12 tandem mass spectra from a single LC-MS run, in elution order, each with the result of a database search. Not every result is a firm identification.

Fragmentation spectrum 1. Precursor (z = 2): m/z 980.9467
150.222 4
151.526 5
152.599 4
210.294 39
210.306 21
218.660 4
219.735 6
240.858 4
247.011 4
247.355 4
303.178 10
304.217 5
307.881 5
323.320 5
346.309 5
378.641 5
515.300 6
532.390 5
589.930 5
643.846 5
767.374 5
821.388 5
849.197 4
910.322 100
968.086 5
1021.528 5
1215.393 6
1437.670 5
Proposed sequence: unidentified

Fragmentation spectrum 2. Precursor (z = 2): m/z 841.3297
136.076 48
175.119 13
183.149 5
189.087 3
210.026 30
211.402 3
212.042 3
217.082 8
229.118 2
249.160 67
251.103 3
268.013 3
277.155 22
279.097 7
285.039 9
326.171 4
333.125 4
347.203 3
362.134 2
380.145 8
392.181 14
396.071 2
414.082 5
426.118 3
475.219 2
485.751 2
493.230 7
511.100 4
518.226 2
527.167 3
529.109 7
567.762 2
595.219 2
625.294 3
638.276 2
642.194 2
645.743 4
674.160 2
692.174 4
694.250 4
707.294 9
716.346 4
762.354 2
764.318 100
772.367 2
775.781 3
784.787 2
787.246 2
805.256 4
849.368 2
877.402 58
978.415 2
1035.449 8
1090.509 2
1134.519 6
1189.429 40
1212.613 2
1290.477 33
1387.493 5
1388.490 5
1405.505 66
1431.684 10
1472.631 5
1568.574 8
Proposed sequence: unidentified

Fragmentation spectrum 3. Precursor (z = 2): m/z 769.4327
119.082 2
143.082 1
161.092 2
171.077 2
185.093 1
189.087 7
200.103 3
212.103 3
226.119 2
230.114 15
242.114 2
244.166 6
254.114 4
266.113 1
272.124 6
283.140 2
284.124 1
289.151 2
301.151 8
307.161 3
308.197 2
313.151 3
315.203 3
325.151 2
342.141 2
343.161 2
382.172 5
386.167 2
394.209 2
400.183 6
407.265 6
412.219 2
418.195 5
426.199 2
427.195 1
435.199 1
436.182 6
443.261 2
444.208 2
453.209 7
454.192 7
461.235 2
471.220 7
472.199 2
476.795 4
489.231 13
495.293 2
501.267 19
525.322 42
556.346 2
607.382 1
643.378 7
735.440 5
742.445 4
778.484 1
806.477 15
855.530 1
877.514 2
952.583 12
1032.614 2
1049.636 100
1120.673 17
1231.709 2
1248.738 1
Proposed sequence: no peptide assigned

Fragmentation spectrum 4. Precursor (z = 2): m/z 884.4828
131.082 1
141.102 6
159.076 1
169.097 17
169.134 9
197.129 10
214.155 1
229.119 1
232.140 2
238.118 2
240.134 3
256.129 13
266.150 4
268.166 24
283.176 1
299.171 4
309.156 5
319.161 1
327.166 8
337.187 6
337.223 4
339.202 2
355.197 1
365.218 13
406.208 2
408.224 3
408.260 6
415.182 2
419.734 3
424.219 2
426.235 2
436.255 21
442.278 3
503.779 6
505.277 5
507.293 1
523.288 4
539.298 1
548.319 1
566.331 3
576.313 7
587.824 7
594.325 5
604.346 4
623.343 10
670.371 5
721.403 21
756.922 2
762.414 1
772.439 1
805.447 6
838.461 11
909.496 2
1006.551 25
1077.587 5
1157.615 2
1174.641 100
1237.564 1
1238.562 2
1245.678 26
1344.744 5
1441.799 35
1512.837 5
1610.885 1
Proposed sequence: unidentified

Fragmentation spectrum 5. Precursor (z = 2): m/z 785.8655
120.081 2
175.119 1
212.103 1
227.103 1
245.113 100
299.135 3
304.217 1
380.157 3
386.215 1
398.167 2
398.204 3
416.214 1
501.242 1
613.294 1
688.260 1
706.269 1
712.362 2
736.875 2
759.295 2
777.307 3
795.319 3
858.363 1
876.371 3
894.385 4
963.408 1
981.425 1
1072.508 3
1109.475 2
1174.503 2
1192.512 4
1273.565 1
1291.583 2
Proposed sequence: none found

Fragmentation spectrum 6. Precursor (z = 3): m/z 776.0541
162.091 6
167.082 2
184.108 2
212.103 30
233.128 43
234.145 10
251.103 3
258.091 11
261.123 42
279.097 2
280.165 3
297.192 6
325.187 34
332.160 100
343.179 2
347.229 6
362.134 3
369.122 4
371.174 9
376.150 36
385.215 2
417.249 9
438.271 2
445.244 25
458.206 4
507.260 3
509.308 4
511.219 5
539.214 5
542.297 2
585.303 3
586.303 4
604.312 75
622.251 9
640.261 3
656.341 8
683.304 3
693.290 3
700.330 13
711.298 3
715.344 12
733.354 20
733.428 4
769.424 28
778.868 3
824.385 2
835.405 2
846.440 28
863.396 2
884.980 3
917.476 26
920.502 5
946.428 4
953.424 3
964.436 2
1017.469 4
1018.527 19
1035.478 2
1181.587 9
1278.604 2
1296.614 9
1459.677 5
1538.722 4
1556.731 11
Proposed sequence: no confident match

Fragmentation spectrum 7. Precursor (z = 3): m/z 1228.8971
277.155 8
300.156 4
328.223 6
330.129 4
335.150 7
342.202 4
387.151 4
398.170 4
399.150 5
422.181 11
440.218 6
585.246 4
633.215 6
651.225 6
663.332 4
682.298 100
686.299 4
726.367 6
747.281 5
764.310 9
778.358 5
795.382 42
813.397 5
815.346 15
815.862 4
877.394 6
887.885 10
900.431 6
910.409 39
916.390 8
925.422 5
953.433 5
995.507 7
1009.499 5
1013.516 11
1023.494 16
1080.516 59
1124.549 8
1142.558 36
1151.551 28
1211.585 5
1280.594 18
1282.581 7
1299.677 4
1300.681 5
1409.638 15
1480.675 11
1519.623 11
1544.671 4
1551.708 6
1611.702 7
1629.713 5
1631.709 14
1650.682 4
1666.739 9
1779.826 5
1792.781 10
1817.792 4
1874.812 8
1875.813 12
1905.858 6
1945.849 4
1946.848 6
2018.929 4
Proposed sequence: no reliable match

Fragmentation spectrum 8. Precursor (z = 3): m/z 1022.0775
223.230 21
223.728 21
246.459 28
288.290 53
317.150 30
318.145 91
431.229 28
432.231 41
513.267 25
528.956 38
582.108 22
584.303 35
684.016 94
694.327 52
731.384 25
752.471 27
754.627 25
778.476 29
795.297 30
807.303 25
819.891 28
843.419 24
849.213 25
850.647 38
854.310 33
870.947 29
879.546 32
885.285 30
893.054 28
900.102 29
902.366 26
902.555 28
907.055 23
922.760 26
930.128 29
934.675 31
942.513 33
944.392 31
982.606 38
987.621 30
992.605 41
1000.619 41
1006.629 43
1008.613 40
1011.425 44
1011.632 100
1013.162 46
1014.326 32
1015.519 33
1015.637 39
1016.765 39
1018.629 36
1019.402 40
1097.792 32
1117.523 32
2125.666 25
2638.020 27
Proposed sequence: no reliable match

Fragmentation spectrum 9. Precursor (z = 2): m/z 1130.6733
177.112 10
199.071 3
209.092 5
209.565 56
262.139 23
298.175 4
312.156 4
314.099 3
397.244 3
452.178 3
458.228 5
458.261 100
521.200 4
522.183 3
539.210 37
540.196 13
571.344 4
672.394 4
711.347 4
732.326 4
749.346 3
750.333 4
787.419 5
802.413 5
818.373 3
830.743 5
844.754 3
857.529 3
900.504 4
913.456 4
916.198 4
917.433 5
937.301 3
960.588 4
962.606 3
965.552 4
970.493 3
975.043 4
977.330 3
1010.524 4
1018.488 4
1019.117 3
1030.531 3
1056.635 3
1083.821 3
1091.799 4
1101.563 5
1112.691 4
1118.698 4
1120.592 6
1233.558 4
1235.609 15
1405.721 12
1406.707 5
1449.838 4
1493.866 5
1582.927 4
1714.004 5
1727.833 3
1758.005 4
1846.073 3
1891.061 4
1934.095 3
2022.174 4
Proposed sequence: none found

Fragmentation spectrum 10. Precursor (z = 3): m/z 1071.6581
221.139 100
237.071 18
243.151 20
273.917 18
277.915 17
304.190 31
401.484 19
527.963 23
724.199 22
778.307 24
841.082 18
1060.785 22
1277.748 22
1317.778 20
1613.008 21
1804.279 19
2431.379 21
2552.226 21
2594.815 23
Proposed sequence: none found

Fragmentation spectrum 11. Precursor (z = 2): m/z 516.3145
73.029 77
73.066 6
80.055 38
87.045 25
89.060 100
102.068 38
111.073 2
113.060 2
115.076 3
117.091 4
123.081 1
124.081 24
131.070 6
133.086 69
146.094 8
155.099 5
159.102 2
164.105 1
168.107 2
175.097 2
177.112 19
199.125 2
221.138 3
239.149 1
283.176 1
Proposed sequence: unidentified

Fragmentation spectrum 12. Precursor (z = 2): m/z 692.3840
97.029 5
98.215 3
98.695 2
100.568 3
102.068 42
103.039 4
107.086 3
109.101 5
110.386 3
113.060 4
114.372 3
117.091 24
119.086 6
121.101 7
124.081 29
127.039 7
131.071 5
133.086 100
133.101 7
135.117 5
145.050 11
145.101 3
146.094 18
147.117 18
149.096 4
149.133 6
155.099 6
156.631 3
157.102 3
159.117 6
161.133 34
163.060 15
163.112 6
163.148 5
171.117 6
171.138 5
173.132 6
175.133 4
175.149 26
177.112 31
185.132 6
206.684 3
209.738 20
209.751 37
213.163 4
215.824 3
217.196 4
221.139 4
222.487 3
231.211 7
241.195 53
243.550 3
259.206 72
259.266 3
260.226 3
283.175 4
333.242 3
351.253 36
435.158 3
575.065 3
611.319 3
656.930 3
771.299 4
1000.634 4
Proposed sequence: unidentified

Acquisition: Source organism: Synechocystis sp. PCC 6803 substr. GT-I. The study asks why oscillating transcription under day-night cycles does not translate into oscillating protein levels in cyanobacteria. Synechocystis sp. PCC 6803 was grown in a turbidostat photobioreactor under an artificial sinusoidal day-night light regime and sampled at five diurnal time points in duplicate. The runs are the shotgun proteomics layer of a transcriptome, translatome and proteome comparison. Sample conditions: strain: PCC 6803 substrain GT-I; material: cells; medium: BG-11; setting: turbidostat photobioreactor, artificial day-night light regime, 7% CO2. The protein sample was treated with trypsin for digestion. The spectra come from Q Exactive HF, and fragmentation was by HCD.